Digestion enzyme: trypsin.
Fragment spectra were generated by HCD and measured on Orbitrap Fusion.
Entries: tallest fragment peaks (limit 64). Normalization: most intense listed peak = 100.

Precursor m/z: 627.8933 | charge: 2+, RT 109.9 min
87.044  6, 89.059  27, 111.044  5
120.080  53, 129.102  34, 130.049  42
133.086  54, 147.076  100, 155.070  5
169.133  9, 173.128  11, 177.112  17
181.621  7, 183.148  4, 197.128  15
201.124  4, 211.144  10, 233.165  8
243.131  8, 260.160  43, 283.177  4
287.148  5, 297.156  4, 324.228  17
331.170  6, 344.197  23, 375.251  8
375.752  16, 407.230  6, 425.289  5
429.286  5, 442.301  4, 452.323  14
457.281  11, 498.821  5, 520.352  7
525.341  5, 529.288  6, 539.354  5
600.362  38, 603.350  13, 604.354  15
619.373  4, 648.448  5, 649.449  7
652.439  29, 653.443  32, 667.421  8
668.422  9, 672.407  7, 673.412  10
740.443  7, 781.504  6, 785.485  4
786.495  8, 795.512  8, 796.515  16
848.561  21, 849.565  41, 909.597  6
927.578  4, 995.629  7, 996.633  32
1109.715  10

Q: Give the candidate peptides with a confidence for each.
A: SLKPLLPVFLQ
Confidence: very strong
Other candidates: none close

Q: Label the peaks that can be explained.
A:
y1: 147.08
y2: 260.16
y3: 407.23
y5: 603.35
b2: 201.12
b5: 539.35
b6: 652.44
b7++: 375.25
b8: 848.56
b9: 995.63
y1-NH3: 130.05
y2-NH3: 243.13
a2: 173.13
internal PLL: 324.23
internal PVF: 344.20
internal LKPL: 452.32
internal LPVF: 457.28
internal PLLPV: 520.35
internal PLLPVF: 667.42
immonium F: 120.08

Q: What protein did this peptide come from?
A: Protein ILITYHIA (ILA, F4I893), residues 2294 to 2304 (other genes whose proteins hold it: 4).

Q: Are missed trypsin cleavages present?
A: None present.

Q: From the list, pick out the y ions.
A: y1, y2, y3 and y5.